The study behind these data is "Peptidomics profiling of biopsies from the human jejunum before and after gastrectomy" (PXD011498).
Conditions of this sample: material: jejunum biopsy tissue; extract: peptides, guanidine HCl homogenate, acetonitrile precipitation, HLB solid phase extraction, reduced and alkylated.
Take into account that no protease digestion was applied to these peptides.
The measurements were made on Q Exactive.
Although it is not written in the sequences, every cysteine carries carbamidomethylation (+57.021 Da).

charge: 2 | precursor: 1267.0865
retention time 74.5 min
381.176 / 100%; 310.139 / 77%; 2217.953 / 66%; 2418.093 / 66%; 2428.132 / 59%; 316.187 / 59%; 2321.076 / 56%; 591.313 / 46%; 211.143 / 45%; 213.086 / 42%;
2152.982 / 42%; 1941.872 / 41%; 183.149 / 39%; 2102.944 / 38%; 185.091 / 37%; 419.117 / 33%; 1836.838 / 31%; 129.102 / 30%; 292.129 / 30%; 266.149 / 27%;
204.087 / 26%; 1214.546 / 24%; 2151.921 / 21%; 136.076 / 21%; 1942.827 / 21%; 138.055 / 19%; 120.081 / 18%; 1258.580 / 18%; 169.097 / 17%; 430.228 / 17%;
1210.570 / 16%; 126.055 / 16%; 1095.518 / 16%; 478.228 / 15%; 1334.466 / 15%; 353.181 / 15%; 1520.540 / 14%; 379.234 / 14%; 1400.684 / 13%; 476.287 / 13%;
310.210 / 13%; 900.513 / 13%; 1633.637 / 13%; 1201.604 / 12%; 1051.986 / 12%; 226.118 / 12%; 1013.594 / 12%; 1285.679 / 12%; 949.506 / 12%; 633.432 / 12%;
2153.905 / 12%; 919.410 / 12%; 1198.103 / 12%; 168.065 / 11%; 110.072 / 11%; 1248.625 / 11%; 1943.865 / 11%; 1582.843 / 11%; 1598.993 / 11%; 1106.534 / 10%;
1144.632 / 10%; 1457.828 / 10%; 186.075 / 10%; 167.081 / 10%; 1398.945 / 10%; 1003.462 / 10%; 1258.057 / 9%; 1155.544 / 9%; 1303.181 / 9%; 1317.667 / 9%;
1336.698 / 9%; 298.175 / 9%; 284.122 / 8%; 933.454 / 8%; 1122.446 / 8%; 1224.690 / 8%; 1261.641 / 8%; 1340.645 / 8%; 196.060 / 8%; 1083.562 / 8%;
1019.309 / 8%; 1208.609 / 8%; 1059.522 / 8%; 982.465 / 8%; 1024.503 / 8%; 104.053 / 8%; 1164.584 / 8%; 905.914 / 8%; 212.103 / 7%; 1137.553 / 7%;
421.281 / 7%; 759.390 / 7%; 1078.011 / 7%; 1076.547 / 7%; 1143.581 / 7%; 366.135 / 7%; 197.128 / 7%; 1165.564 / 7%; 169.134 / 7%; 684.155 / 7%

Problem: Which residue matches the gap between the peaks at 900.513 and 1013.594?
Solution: Measured gap 113.081 versus residue mass 113.084: a match to leucine or isoleucine (L/I).

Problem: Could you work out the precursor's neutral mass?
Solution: With 1.00728 as the proton mass, (m/z − 1.00728) × 2 = 2532.158 Da.

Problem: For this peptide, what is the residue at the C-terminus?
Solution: Serine, symbol S.

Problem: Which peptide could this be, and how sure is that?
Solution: DPPAPLPLVIWHGMGDSCCNPLS (99%)

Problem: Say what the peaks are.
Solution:
mz,ion
104.053,immonium M
110.072,immonium H
169.097,PA internal
183.149,PL-CO internal
185.091,a2
211.143,PL internal
212.103,NP internal
213.086,b2
266.149,PPA internal
292.129,b3-H2O
298.175,y3-H2O
310.139,b3
310.210,PLV internal
316.187,y3
353.181,a4
379.234,PAPL internal
381.176,b4
421.281,PLPL internal
430.228,y4
476.287,PPAPL internal
478.228,b5
591.313,b6
633.432,PLPLVI internal
900.513,b9
1013.594,b10
1214.546,b22 2+
1258.057,p-H2O 2+
1258.580,p-NH3 2+
1334.466,y12
1520.540,y13
1633.637,y14
1942.827,y17
1943.865,b18
2152.982,y19
2217.953,b20
2321.076,y21
2418.093,y22
2428.132,b22

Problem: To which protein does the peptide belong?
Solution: Palmitoyl-protein thioesterase 1 (PPT1, P50897), residues 28 to 50.

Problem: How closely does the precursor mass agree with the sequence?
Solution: The error is -0.6 ppm relative to the theoretical m/z of 1267.0873.

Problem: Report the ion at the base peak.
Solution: What appears at m/z 381.176 is b4, namely the first 4 residues (DPPA), charge 1+.

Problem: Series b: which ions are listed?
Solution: b2, b3, b4, b5, b6, b9, b10, b18, b20 and b22.